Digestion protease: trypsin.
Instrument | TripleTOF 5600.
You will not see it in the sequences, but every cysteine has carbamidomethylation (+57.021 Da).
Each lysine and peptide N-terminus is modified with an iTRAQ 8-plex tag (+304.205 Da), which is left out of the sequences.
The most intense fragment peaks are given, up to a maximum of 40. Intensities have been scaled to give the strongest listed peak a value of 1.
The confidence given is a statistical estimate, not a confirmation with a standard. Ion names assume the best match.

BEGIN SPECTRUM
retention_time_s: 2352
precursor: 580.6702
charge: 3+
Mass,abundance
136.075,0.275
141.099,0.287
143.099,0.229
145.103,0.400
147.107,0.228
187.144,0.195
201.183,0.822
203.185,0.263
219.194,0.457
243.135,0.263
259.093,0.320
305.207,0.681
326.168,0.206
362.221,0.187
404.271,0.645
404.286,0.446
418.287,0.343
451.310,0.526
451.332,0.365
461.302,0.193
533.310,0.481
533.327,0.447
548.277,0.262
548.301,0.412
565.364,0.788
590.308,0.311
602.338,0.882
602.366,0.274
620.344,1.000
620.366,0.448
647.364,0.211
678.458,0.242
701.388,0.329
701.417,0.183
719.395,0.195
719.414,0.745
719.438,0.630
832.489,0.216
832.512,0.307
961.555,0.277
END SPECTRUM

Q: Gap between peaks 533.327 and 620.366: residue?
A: The separation is 87.039, consistent with serine (S) at residue mass 87.032.

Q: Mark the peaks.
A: 451.310 [y1 +K] | 565.364 [y2 +N] | 678.458 [y3 +L] | 404.286 [b1 +V] | 533.327 [b2 +E] | 620.366 [b3 +S] | 719.414 [b4 +V] | 832.512 [b5 +L] | 961.555 [b6 +E] | 602.338 [b3-H2O] | 701.417 [b4-H2O]

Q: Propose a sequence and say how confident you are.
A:
#1 VESVLETLNK	near certain

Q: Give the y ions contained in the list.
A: y1, y2 and y3.

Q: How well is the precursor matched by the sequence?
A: Expected m/z 580.6836; deviation -23.1 ppm.

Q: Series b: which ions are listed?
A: b1, b2, b3, b4, b5 and b6.